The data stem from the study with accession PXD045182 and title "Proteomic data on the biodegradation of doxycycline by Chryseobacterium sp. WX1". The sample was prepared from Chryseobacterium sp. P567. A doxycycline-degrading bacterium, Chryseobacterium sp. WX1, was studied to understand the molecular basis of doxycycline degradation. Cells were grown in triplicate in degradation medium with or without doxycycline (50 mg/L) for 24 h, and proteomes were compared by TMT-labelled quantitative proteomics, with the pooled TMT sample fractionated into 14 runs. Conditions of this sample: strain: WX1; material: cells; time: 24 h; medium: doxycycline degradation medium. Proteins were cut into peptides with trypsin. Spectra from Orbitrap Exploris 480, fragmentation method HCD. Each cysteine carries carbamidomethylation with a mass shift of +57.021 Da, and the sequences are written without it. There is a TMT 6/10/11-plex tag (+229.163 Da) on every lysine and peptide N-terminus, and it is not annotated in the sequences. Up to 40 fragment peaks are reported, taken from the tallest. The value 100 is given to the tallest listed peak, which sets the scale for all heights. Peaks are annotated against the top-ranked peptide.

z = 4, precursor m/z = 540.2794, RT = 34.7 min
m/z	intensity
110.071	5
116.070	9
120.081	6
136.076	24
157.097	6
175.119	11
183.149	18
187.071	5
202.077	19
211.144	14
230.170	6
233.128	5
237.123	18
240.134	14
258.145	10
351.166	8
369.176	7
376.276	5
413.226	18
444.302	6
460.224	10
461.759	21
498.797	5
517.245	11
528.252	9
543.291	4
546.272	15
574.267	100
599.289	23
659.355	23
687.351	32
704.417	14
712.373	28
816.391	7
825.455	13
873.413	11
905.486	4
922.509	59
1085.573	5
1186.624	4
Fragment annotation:
  110.07 immonium H
  136.08 immonium Y
  157.10 internal GV
  175.12 y1+
  183.15 internal PL-CO
  187.07 internal EG
  211.14 internal PL
  230.17 whole tag
  240.13 internal GVT-H2O
  258.15 internal GVT
  413.23 y3+
  460.22 b2+
  461.76 y8++
  517.25 b3+
  528.25 y4+
  543.29 y9++
  546.27 a4+
  574.27 b4+
  599.29 y5+
  659.36 a5+
  687.35 b5+
  712.37 y6+
  816.39 b6+
  825.46 y7+
  873.41 b7+
  905.49 y8-NH3+
  922.51 y8+
  1085.57 y9+
  1186.62 y10+
Candidate: DN(+0.98)GGIEGVTYPLLADTHR
Certainty: 0.98
Mods: deamidation on N2
Formula: C91[13C]4H149N24[15N]O32
Monoisotopic mass: 2157.0905 Da
Mass error: -0.9 ppm
Matched intensity: 83%
Cleavages seen: 15 of 17
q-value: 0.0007